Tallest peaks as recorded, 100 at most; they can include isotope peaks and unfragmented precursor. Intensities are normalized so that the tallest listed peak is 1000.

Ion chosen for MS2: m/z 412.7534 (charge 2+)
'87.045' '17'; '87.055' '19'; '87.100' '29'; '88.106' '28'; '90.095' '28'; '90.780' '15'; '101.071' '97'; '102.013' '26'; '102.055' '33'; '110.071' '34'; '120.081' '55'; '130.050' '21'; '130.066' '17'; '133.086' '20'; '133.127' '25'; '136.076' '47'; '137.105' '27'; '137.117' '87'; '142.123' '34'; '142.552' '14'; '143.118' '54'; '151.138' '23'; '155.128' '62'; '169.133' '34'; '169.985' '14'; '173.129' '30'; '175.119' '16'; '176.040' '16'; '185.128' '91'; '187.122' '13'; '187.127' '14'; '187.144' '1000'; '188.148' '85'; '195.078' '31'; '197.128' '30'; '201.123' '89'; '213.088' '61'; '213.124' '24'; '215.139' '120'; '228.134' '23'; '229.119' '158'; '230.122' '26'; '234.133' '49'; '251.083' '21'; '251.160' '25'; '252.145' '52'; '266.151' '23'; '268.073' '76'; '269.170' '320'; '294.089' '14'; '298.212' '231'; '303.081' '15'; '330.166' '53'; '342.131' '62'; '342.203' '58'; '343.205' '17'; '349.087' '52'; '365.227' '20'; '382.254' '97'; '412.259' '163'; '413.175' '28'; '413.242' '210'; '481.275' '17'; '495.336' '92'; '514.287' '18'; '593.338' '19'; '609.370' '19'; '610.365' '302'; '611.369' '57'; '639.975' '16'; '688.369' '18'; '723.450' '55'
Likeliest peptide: TLDLINK[Label:13C(6)15N(2)]
Est. probability: 0.99
Lower-ranked matches: nothing close
Calculated mass: 823.4895 Da
Precursor mass error: +3.4 ppm
Matched intensity: 59%
Cleavages seen: 6 of 6
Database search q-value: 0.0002
Protein match: Protein CIP2A (CIP2A, Q8TCG1)
Position in protein: 482-488
Observed mass: 823.492 Da
Stretches of unproven order: none
Annotation: 87.055: imm N, 137.117: y1-H2O, 155.128: y1, 187.144: a2, 188.148: a2+i, 197.128: b2-H2O, 201.123: internal LD-CO, 215.139: b2, 228.134: internal IN, 229.119: internal LD, 230.122: internal LD+i, 251.160: y2-H2O, 252.145: y2-NH3, 269.170: y2, 330.166: b3, 342.203: internal LDL, 343.205: internal LDL+i, 365.227: y3-NH3, 382.254: y3, 495.336: y4, 593.338: y5-NH3, 610.365: y5, 611.369: y5+i, 723.450: y6

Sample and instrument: The sample under study is from Homo sapiens. Sample details: strain: HAP1; material: cells; dose: 5 µM; time: 4 hours; extract: diGly (ubiquitin remnant) peptide enrichment. The digestion used trypsin. The spectra come from Q Exactive Plus, and fragmentation was by HCD.